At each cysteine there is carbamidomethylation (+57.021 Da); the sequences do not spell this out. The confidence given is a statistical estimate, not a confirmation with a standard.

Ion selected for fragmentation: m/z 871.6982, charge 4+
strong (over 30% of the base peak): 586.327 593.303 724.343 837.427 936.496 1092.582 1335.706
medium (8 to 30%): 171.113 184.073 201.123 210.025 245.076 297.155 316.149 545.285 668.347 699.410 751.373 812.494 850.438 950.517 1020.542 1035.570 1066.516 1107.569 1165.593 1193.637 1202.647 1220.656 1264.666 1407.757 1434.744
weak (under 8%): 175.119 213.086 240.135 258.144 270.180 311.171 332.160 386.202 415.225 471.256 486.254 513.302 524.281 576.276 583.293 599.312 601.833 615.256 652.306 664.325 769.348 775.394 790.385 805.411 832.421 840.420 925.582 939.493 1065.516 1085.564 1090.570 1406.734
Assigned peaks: 175.119 = y1 +R | 593.303 = y5 | 297.155 = y5++ | 724.343 = y6 +M | 837.427 = y7 +L | 936.496 = y8 +V | 1035.570 = y9 +V | 1092.582 = y10 +G | 1193.637 = y11 +T | 1264.666 = y12 +A | 1406.734 = y14 +AA | 171.113 = b2 +VA | 270.180 = b3 +V | 486.254 = b5 +SE | 1020.542 = b10 | 1107.569 = b11 +S | 1220.656 = b12 +L | 668.347 = b13++ +D | 1434.744 = b14 +V | 775.394 = b15++ +D | 332.160 = y3-NH3 | 576.276 = y5-NH3 | 545.285 = b11-H2O++ | 1202.647 = b12-H2O | 601.833 = b12-H2O++ | 1066.516 = b22-NH3++ | 201.123 = SL internal | 240.135 = AVS-H2O internal | 245.076 = DE internal | 258.144 = AVS internal | 316.149 = VSE internal
Ranking:
- VAVSEVVHQASLDVDEAGVTAAAATGVVLMPFSSR 99%
PTMs: none
Elemental formula: C151H247N41O51S
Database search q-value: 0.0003
Order taken from the database: V1-A2, S4-E5, V6-A10, E16-A21, P31-S34

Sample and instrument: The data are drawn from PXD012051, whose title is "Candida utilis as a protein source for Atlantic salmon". The sample under study is from Salmo salar. Experimental condition: material: blood plasma. Proteins were cut into peptides with trypsin. Data were collected on Q Exactive.